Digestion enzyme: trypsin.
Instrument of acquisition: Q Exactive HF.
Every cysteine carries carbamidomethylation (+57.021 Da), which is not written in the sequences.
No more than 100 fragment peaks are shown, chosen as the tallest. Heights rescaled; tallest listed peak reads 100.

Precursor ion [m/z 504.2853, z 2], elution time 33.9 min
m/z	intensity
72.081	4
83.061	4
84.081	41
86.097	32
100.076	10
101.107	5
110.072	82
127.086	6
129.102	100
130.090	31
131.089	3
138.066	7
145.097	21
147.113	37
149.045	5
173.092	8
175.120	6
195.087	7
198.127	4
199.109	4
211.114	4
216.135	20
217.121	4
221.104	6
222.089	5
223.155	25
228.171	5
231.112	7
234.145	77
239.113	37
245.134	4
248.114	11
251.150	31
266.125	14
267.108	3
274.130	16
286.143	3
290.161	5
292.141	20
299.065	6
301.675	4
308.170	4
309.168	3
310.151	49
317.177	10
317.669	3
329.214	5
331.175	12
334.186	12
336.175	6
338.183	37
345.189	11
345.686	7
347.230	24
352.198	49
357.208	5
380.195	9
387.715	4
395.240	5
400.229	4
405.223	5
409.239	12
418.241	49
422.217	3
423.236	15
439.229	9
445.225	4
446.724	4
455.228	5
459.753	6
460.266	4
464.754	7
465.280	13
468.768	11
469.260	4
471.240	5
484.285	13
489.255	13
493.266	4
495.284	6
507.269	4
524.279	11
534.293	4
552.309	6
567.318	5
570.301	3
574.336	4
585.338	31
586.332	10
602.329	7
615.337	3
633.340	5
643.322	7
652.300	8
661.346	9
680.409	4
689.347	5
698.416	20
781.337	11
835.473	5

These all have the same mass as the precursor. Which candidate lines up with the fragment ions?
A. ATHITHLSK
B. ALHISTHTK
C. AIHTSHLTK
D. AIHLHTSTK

Option A. How many b and y ions does each candidate match? 16 for A, 2 for B, 4 for C and 2 for D.

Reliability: firm, 99%
Assignments: 84.081 is immonium K-NH3 | 86.097 is immonium L/I | 101.107 is immonium K | 110.072 is immonium H | 129.102 is y1-H2O | 145.097 is a2 | 147.113 is y1 | 173.092 is b2 | 216.135 is y2-H2O | 217.121 is y2-NH3 | 221.104 is int TH-H2O | 223.155 is int HI-CO | 234.145 is y2 | 239.113 is int TH | 251.150 is int HI | 292.141 is b3-H2O | 310.151 is b3 | 329.214 is y3-H2O | 331.175 is b6++ | 334.186 is int THI-H2O | 338.183 is int HLS | 347.230 is y3 | 352.198 is int THI | 387.715 is b7++ | 395.240 is a4 | 405.223 is b4-H2O | 409.239 is y7-H2O++ | 418.241 is y7++ | 423.236 is b4 | 439.229 is int THLS | 459.753 is y8-H2O++ | 465.280 is int ITHL | 468.768 is y8++ | 484.285 is y4 | 489.255 is int HITH | 495.284 is p-H2O++ | 524.279 is b5 | 567.318 is y5-H2O | 585.338 is y5 | 643.322 is b6-H2O | 661.346 is b6 | 680.409 is y6-H2O | 698.416 is y6 | 835.473 is y7